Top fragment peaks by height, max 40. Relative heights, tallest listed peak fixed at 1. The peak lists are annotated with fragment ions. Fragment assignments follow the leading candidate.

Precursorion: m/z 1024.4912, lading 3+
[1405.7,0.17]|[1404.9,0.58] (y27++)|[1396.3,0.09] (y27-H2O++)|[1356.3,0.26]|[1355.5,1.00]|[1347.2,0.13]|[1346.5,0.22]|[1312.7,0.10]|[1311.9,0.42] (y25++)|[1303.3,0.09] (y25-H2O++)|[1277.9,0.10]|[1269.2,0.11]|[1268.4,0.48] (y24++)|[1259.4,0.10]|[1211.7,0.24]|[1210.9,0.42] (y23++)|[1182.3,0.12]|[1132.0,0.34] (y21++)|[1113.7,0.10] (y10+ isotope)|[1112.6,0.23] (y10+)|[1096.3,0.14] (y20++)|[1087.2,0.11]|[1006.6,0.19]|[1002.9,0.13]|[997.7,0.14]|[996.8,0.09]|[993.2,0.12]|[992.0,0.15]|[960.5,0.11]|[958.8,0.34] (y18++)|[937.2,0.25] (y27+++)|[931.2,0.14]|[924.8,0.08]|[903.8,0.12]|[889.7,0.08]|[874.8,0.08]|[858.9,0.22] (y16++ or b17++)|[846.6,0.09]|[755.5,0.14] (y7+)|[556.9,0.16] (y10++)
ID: VYVSSDGTAQFSISN(deam)SAEDPFIAIHAESK, probability 40%; VYVSSDGTAQ(deam)FSISNSAEDPFIAIHAESK, probability 25%; VYVSSDGTAQFSISNSAEDPFIAIHAESK picked at isotope +1, probability 20%
Precursor neutral mass: 3070.452 Da

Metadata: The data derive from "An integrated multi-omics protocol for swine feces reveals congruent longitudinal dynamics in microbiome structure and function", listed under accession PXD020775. Source species: Sus scrofa domesticus. Sample conditions: strain: German landrace; material: feces; health: healthy; time: day 30; extract: TRIzol protein extract, in-gel tryptic digest; fraction: gel slice 05. Proteolysis: trypsin. MS2 spectra: CID, acquired on LTQ Orbitrap Velos. The fragment scans are low resolution (about ±0.5 m/z).